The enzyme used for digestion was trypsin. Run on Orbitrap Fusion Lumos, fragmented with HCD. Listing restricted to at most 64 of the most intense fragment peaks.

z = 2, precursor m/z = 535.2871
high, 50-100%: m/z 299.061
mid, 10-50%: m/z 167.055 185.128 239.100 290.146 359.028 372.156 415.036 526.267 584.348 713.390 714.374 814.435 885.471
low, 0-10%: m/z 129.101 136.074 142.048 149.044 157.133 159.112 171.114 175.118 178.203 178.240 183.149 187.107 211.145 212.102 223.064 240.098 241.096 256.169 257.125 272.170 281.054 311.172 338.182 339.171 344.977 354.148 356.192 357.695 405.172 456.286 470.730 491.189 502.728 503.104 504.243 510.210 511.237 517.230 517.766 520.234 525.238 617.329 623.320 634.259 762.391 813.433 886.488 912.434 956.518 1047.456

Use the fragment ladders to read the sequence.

Precursor (2+) at m/z 535.2871: neutral mass 1068.560 Da.

The y series is read from the C-terminus and starts from water plus a proton (19.018):
y1 175.118: +156.100 = R
y2 290.146: +115.028 = D
y3 405.172: +115.026 = perhaps D
y4 504.243: +99.071 = V
y5 617.329: +113.086 = L/I
y6 714.374: +97.045 = P
y7 813.433: +99.059 = V
Delta mass, final y ion to intact peptide (MH+): 256.13 = perhaps K + Q, or Q + Q (order unknown)

b fragments, read from the N-terminus, starting with one proton (1.007):
b2 257.125: +256.118 = perhaps Q + Q
b3 356.192: +99.067 = V

Putting the steps together: [gap 256.118]VPLV[gap 115.026]DR. This is not a full sequence. Read L as L or I.

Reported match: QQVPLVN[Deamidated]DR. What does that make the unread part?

256.118 Da is QQ, whose residues add up to 256.117.
115.026 Da is N[Deamidated], whose residues add up to 115.027.
Peptide mass: 1068.556 Da (calculated).

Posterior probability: 99%
Marked peaks: {"y6": 714.374, "y2": 290.146, "b2-NH3": 240.098, "y7": 813.433, "y3": 405.172, "y6++": 357.695, "y1": 175.118, "b2": 257.125, "b3-H2O": 338.182, "y4": 504.243, "b3-NH3": 339.171, "y5": 617.329, "b3": 356.192}